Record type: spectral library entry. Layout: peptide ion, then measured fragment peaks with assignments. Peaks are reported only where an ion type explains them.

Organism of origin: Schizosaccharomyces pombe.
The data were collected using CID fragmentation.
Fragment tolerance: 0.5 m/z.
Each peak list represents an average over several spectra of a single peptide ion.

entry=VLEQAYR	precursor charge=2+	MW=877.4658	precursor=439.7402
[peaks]
175.20: 5 = y1
185.20: 15 = a2
213.20: 19 = b2
333.70: 4 = y5(2+)
338.20: 12 = y2
342.20: 3 = b3
390.30: 3 = y6(2+)
409.20: 10 = y3
410.10: 2 = y3 iso1
430.90: 49 = prec-H2O(2+)
470.30: 2 = b4
537.30: 22 = y4
538.30: 3 = y4 iso1
541.30: 5 = b5
649.30: 2 = y5-NH3
666.30: 100 = y5
667.30: 14 = y5 iso1
704.40: 3 = b6
779.40: 7 = y6
Assignment confidence: confident

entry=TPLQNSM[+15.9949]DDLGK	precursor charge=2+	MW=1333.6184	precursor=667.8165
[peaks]
312.20: 16 = b3
317.30: 26 = y3
432.30: 26 = y4
440.20: 19 = b4
503.20: 13 = y9-H2O(2+)
568.90: 34 = y10(2+)
617.30: 41 = y11(2+)
694.40: 15 = y6
781.40: 28 = y7
895.40: 100 = y8
903.40: 23 = b8
1006.40: 39 = y9-NH3
1007.50: 14 = y9-NH3 iso1
1018.30: 30 = b9
1023.50: 16 = y9
1113.40: 14 = b10-H2O
1136.40: 34 = y10
Assignment confidence: confident

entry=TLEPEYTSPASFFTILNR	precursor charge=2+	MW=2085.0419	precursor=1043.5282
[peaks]
402.30: 9 = y3
515.40: 3 = y4
616.50: 7 = y5
617.40: 2 = y5 iso1
715.40: 2 = b6-H2O
733.30: 4 = b6
763.50: 8 = y6
764.40: 2 = y6 iso1
816.30: 3 = b7-H2O
834.40: 4 = b7
863.30: 12 = y15-H2O(2+) or y15-NH3(2+)
872.20: 100 = y15(2+)
903.40: 5 = b8-H2O
904.40: 2 = b8-H2O iso1
910.60: 6 = y7
911.60: 2 = y7 iso1
921.40: 6 = b8
922.50: 2 = b8 iso1
927.50: 2 = y16-H2O(2+)
936.70: 9 = y16(2+)
997.60: 5 = y8
998.60: 2 = y8 iso1
1165.60: 38 = y10
1166.60: 14 = y10 iso1
1252.60: 23 = y11
1253.60: 8 = y11 iso1
1305.60: 2 = b12-H2O
1323.50: 4 = b12
1324.70: 2 = b12 iso1
1353.70: 18 = y12
1354.60: 8 = y12 iso1
1470.90: 4 = b13
1516.60: 7 = y13
1571.90: 2 = b14
1666.60: 5 = b15-H2O
1667.70: 3 = b15-H2O iso1
1684.70: 9 = b15
1685.80: 6 = b15 iso1
1742.80: 6 = y15
1743.90: 3 = y15 iso1
1797.90: 2 = b16
1911.90: 2 = b17
Assignment confidence: confident